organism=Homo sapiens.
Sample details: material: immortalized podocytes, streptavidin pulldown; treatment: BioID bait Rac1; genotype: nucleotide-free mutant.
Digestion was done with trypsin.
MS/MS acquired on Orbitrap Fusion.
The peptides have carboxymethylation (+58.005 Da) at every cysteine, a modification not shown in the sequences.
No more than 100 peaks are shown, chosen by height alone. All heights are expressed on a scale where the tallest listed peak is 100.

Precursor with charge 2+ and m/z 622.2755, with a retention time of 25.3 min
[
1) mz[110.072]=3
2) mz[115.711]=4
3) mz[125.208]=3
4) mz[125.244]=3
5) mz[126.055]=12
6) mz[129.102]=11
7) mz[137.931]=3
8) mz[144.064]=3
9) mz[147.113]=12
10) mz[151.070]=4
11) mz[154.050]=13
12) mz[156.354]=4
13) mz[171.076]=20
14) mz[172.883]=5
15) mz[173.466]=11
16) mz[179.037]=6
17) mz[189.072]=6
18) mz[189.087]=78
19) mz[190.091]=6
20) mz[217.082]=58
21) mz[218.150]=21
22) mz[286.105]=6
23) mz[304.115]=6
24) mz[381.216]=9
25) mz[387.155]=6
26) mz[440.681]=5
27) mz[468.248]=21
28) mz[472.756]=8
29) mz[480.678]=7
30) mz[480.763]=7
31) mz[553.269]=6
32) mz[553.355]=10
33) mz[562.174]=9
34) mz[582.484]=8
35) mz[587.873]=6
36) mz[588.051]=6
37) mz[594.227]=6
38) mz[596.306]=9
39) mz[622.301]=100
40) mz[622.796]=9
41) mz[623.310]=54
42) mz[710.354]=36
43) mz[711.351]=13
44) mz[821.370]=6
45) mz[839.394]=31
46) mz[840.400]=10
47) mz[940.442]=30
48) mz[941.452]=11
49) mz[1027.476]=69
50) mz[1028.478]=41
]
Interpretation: SESTENQSYAK 0.99
Modifications: none
Molecular formula: C50H78N14O23
Bond coverage: 9 of 10
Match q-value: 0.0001
Source protein: Erbin (ERBIN, Q96RT1)
Position in protein: 1013-1023
Neutral mass: 1242.536 Da
Order taken from the database: S1-E2
Annotated peaks: 147.11 (y1), 218.15 (y2), 381.22 (y3), 468.25 (y4), 596.31 (y5), 710.35 (y6), 839.39 (y7), 940.44 (y8), 1027.48 (y9), 217.08 (b2), 304.12 (b3), 129.10 (y1-H2O), 286.11 (b3-H2O), 387.16 (b4-H2O), 189.09 (a2), 190.09 (a2 13C), 711.35 (y6 13C), 840.40 (y7 13C), 941.45 (y8 13C), 1028.48 (y9 13C)